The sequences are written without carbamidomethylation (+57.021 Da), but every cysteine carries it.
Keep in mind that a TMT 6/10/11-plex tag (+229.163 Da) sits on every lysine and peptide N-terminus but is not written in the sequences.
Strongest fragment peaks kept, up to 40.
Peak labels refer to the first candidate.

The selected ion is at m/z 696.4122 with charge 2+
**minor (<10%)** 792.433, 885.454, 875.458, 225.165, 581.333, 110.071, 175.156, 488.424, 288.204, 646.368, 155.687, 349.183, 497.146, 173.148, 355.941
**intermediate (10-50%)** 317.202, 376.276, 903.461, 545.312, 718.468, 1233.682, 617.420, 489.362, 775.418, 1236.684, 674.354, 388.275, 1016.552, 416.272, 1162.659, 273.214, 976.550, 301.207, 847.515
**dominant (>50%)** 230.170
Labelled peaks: 230.170: cleaved tag, 317.202: b1, 376.276: y1, 903.461: b6, 545.312: b3, 718.468: y4, 617.420: y3, 489.362: y2, 775.418: b5, 674.354: b4, 388.275: a2, 1016.552: b7, 416.272: b2, 976.550: y6, 847.515: y5, 885.454: b6-H2O
Potential peptides:
1. SVEETQIK (firm, 99%)
Mods: only the fixed ones
Monoisotopic mass: 1390.8073 Da
Error: +1.8 ppm
Intensity explained: 71%
Cleavages seen: 7 of 7
Peptide ends: one end was not made by the enzyme

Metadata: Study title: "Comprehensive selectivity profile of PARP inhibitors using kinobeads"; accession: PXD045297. The sample originates from Homo sapiens. The sample: material: lysate mix of HEK293, K-562, HepG2 cells and placenta; method: kinobeads pull-down, TMT labelled. The protease here was trypsin.